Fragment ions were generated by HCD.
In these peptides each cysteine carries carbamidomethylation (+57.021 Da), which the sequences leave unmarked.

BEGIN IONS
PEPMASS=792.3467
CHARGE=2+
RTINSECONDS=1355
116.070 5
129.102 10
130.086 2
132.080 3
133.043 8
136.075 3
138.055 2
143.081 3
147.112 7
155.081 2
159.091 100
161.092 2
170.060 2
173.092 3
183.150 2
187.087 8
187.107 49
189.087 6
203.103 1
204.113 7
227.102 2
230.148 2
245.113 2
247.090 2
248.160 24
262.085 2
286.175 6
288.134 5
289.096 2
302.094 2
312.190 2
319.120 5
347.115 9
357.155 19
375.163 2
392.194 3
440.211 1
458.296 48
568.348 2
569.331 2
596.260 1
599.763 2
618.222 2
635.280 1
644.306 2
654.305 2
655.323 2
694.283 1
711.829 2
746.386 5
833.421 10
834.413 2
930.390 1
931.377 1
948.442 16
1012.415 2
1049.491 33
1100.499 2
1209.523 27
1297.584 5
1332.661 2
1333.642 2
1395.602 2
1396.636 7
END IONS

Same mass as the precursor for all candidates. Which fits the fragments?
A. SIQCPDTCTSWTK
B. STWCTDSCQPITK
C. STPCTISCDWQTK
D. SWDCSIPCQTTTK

Candidate B: STWCTDSCQPITK. b and y ions with a match: 2 for A, 11 for B, 4 for C and 2 for D.

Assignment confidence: 99%
Ion assignments:
159.091	imm W
458.296	y4
1049.491	y9
1209.523	y10
248.160	y2
357.155	b3-H2O
948.442	y8
129.102	y1-H2O
833.421	y7
347.115	internal WC
133.043	imm C(cam)
147.112	y1
189.087	b2
288.134	internal TW
746.386	y6
319.120	internal WC-CO
161.092	a2
289.096	internal CQ
1395.602	y11
262.085	internal CT
375.163	b3
130.086	y1-NH3
568.348	y5-H2O
312.190	internal PIT
230.148	y2-H2O
569.331	y5-NH3
596.260	y10-H2O²⁺